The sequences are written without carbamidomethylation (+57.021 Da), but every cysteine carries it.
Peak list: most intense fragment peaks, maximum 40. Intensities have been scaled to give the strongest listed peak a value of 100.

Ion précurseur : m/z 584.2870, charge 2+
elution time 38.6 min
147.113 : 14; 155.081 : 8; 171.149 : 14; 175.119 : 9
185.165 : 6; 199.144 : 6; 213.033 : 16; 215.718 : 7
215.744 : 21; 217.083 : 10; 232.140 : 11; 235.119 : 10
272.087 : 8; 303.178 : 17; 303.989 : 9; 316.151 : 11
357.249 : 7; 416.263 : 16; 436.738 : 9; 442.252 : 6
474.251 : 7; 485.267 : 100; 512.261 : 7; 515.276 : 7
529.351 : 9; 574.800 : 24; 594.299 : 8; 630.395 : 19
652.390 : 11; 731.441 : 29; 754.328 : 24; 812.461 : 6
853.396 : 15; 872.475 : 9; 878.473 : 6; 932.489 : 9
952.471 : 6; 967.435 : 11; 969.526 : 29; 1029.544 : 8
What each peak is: 175.119 is y1, 232.140 is y2, 272.087 is b3-H2O, 303.178 is y3, 416.263 is y4, 474.251 is y9-H2O^2, 529.351 is y5, 630.395 is y6, 731.441 is y7, 878.473 is y8
Likeliest peptide: DSSM[Oxidation]TTLLAGR - secure, 99%
Chemical formula: C46H82N14O19S; Error: -0.6 ppm; Explained intensity: 23%; Backbone bonds with an ion: 8 of 10; Species: Bos taurus; Order not fixed by the main ion series: D1-S3
Another precursor seems to contribute: TDVVCGFQSR, charge 2, m/z 584.78; its peaks: 217.083 is b2, 316.151 is b3, 594.299 is y5, 754.328 is y6, 853.396 is y7, 952.471 is y8

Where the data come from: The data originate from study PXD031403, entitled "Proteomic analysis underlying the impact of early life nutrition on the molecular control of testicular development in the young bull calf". Origin (species): Bos taurus. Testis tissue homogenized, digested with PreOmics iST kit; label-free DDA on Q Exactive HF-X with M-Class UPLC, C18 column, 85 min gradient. Conditions of this sample: material: testes parenchyma. The sample was digested using trypsin. Fragmented by HCD.